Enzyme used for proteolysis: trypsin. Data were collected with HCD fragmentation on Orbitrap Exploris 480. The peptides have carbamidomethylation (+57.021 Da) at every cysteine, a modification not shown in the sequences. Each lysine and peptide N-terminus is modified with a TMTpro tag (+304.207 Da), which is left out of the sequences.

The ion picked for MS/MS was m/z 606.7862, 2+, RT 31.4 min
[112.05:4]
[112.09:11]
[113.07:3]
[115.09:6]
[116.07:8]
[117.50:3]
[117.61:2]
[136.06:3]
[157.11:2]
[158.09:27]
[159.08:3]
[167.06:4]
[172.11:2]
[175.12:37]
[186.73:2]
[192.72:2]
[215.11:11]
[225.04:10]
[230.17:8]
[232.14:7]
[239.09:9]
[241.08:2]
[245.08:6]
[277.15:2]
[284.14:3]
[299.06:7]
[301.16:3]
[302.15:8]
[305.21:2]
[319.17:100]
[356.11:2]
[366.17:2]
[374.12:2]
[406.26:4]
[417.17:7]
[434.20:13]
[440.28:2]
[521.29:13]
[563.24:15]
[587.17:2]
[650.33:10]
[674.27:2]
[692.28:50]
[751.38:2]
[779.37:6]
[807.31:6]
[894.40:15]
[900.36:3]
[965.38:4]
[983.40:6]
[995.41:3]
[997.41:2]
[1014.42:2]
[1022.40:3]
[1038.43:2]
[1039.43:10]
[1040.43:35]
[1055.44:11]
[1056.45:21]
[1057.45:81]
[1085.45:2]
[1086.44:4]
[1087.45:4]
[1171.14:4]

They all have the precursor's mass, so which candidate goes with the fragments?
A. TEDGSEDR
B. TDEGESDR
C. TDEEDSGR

Candidate C. Count of matched b and y ions: 5 for A, 7 for B and 12 for C.

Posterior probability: 0.99
Annotation: 112.09 = immonium R-17; 157.11 = y1-18; 158.09 = y1-17; 175.12 = y1; 215.11 = y2-17; 232.14 = y2; 245.08 = internal DE; 301.16 = y3-18; 302.15 = y3-17; 305.21 = tag ion; 319.17 = y3; 356.11 = internal DEE-18; 374.12 = internal DEE; 406.26 = b1; 417.17 = y4-17; 434.20 = y4; 521.29 = b2; 563.24 = y5; 650.33 = b3; 674.27 = y6-18; 692.28 = y6; 751.38 = a4; 779.37 = b4; 807.31 = y7; 894.40 = b5